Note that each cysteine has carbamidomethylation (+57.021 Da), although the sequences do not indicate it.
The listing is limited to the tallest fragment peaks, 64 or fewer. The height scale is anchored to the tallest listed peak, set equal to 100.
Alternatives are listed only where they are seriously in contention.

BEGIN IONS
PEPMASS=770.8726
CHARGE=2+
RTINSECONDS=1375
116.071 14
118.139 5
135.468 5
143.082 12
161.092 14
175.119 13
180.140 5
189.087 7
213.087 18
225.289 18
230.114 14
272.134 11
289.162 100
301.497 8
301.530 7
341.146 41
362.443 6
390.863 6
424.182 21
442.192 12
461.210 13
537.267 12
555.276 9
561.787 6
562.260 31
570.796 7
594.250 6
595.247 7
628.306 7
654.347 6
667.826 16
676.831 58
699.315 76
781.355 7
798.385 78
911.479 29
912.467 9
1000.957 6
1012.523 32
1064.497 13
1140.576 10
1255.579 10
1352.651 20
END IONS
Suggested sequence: STPDQTIVHTGDNR (0.99)
Mods: none; Formula: C62H101N21O25; Mass error: +1.9 ppm; Share of listed intensity explained: 79%; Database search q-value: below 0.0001; Protein match: TerD family protein (OGH68_16525, A0ABY6IAE5); Measured neutral mass: 1539.731 Da; Residues whose order the peaks leave open: S1-T2, G11-D12
Explained peaks: 161.092 a2, 175.119 y1, 189.087 b2, 213.087 PD internal, 230.114 QT internal, 272.134 y2-NH3, 289.162 y2, 341.146 PDQ internal, 442.192 TPDQ internal, 461.210 y4, 555.276 PDQTI internal, 561.787 y10-H2O^2+, 562.260 y5, 570.796 y10^2+, 628.306 y11^2+, 654.347 PDQTIV internal, 667.826 y12-H2O^2+, 676.831 y12^2+, 699.315 y6, 781.355 y7-NH3, 798.385 y7, 911.479 y8, 1012.523 y9, 1140.576 y10, 1352.651 y12

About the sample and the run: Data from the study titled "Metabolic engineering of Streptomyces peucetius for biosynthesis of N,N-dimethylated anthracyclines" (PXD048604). The sample was obtained from Streptomyces peucetius subsp. caesius. Proteins were proteolysed with trypsin. Fragmentation was carried out by HCD, with Q Exactive HF as the instrument.